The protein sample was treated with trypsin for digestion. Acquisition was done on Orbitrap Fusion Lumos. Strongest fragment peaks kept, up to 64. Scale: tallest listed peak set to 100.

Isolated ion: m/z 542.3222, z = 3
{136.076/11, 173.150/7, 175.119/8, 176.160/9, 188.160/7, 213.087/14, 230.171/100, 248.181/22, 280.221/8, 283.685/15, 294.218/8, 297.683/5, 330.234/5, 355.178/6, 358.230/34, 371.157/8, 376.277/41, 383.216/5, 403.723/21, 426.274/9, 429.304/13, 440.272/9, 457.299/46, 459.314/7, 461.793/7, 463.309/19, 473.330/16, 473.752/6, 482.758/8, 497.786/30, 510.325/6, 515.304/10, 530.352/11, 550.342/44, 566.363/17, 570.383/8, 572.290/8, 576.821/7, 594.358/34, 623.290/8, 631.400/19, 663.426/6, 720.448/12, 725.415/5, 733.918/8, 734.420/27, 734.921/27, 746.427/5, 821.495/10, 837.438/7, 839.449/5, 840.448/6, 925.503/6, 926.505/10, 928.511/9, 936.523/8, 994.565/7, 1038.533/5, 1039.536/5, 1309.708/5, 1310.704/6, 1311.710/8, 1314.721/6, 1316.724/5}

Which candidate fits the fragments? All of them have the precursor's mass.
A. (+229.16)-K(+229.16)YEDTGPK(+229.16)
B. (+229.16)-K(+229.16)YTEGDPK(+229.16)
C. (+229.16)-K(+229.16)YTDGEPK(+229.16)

Choice A ((+229.16)-K(+229.16)YEDTGPK(+229.16)).

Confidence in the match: 0.99
Ions assigned:
- y1, 376.277
- y2, 473.330
- y3, 530.352
- y4, 631.400
- y5, 746.427
- y7, 1038.533
- b1 2+, 294.218
- b3 2+, 440.272
- b4, 994.565
- b4 2+, 497.786
- b6 2+, 576.821
- imm(Y), 136.076
- cleaved tag, 230.171
- y7 isotope, 1039.536
Another precursor seems to contribute: (+229.16)-QVHPDTGISSK(+229.16), charge 3, m/z 542.98; its peaks: b2 457.299, y2 463.309, y3 550.342, b3 594.358, y4 663.426, y5 720.448, y6 821.495, y7 936.523